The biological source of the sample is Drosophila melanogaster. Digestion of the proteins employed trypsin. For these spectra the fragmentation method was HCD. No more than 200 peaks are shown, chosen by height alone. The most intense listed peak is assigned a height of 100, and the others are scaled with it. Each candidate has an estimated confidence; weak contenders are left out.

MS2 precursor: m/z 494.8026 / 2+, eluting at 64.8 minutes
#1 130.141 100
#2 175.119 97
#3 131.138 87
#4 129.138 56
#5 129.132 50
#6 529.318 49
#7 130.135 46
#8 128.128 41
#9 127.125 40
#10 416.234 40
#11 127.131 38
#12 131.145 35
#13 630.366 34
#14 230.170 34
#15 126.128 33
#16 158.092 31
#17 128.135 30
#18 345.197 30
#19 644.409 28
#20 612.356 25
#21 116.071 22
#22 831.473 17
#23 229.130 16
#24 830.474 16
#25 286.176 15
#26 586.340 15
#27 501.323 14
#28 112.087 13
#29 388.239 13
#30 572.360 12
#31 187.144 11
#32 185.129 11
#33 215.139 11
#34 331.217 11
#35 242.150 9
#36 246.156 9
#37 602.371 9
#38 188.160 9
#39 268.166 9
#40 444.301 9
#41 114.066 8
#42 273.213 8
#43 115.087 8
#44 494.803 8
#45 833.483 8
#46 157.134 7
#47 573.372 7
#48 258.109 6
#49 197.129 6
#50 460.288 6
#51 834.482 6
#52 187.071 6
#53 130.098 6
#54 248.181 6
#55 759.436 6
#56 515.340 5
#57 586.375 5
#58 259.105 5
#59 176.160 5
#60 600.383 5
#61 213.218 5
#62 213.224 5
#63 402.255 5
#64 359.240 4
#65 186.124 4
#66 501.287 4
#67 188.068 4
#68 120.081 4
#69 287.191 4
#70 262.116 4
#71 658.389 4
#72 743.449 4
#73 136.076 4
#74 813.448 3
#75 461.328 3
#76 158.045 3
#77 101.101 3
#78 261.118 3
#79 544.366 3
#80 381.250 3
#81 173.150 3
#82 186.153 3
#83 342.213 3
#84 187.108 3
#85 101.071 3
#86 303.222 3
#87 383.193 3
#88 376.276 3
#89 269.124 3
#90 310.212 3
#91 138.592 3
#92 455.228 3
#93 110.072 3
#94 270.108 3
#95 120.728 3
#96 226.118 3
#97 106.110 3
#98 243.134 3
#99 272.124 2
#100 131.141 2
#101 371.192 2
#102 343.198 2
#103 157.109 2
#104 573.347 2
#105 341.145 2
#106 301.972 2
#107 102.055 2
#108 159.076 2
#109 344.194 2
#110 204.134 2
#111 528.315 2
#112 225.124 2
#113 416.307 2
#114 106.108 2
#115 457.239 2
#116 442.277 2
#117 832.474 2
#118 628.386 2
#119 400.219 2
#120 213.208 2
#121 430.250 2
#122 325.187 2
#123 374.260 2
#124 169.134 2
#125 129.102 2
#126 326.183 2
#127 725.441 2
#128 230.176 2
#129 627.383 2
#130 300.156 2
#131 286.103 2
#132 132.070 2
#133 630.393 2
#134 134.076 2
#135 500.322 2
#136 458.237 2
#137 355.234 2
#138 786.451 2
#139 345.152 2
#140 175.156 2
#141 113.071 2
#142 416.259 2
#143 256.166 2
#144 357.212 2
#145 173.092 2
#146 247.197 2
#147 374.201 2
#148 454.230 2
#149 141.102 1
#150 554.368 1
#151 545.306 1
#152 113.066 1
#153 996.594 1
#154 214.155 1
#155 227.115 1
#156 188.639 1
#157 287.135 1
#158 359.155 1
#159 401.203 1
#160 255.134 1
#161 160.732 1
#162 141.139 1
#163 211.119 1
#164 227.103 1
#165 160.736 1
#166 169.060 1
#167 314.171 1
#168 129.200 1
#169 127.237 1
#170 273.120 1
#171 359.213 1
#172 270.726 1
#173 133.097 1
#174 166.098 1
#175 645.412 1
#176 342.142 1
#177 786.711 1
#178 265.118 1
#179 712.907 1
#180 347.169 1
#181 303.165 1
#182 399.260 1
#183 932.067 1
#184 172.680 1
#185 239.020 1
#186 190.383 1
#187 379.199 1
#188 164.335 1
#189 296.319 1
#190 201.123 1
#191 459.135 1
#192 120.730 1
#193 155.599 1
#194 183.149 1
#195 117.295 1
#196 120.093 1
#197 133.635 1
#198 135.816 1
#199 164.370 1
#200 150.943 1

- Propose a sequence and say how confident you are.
  [+229.1629]-DALTIAR
Confidence: secure

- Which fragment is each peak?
  112.087 -> imm(R-17), 126.128 -> reporter, 127.125 -> reporter, 127.131 -> reporter, 128.128 -> reporter, 128.135 -> reporter, 129.132 -> reporter, 129.138 -> reporter, 130.135 -> reporter, 130.141 -> reporter, 131.138 -> reporter, 131.141 -> reporter, 131.145 -> reporter, 157.109 -> y1-18, 157.134 -> internal AL-28, 158.092 -> y1-17, 175.119 -> y1, 185.129 -> internal AL, 187.144 -> internal LT-28, 197.129 -> internal LT-18, 215.139 -> internal LT, 229.130 -> y2-17, 230.170 -> tag ion, 246.156 -> y2, 268.166 -> internal ALT-18, 286.176 -> internal ALT, 287.191 -> y5^2+, 342.213 -> y3-17, 345.197 -> b1, 359.240 -> y3, 388.239 -> a2, 399.260 -> internal ALTI, 416.234 -> b2, 442.277 -> y4-18, 460.288 -> y4, 494.803 -> precursor^2+, 501.323 -> a3, 529.318 -> b3, 573.372 -> y5, 602.371 -> a4, 612.356 -> b4-18, 627.383 -> y6-17, 630.366 -> b4, 644.409 -> y6, 645.412 -> y6 M+1, 725.441 -> b5-18, 743.449 -> b5

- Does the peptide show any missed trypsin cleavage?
  Count: 0.

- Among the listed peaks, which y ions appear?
  y1, y2, y3, y4, y5 and y6.

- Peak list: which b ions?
  b1, b2, b3, b4 and b5.

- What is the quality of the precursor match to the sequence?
  From the calculated m/z, 494.8031, an error of -0.9 ppm follows.